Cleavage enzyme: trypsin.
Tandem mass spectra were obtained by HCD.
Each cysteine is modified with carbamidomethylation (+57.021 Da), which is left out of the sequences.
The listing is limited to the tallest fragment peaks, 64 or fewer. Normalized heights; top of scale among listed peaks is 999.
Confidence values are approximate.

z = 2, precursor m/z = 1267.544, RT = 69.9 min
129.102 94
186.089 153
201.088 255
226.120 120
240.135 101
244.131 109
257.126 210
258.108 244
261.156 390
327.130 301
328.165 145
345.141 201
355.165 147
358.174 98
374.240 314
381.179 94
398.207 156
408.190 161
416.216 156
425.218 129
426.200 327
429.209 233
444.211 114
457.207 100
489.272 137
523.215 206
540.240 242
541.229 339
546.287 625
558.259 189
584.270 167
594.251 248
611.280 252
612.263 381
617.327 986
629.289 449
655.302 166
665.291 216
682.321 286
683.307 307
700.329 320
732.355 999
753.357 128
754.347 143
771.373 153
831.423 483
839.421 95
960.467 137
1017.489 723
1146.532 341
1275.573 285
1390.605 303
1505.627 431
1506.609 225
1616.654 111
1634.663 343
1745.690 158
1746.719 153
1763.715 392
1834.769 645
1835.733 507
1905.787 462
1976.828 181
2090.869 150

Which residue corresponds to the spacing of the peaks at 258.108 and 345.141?
The spacing of 87.033 matches serine (S), whose residue mass is 87.032.

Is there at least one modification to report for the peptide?
None.

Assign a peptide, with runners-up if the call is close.
AEGSVNAAAEEDDEEGEVDAGDLNK - 0.99

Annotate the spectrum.
129.102: y1-H2O+ | 186.089: internal NA | 201.088: b2+ | 244.131: y2-NH3+ | 257.126: internal NAA | 258.108: b3+ | 261.156: y2+ | 327.130: b4-H2O+ | 328.165: internal NAAA | 345.141: b4+ | 358.174: internal GSVN | 374.240: y3+ | 416.216: a5+ | 426.200: b5-H2O+ | 444.211: b5+ | 489.272: y4+ | 540.240: b6-H2O+ | 541.229: b6-NH3+ | 546.287: y5+ | 558.259: b6+ | 611.280: b7-H2O+ | 612.263: b7-NH3+ | 617.327: y6+ | 629.289: b7+ | 682.321: b8-H2O+ | 683.307: b8-NH3+ | 700.329: b8+ | 732.355: y7+ | 753.357: b9-H2O+ | 771.373: b9+ | 831.423: y8+ | 960.467: y9+ | 1017.489: y10+ | 1146.532: y11+ | 1275.573: y12+ | 1390.605: y13+ | 1505.627: y14+ | 1616.654: y15-H2O+ | 1634.663: y15+ | 1745.690: y16-H2O+ | 1763.715: y16+ | 1834.769: y17+ | 1905.787: y18+ | 1976.828: y19+ | 2090.869: y20+

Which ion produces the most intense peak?
The peak at m/z 732.355 belongs to y7+, i.e. the last 7 residues (DAGDLNK), charge 1+.

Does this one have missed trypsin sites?
None present.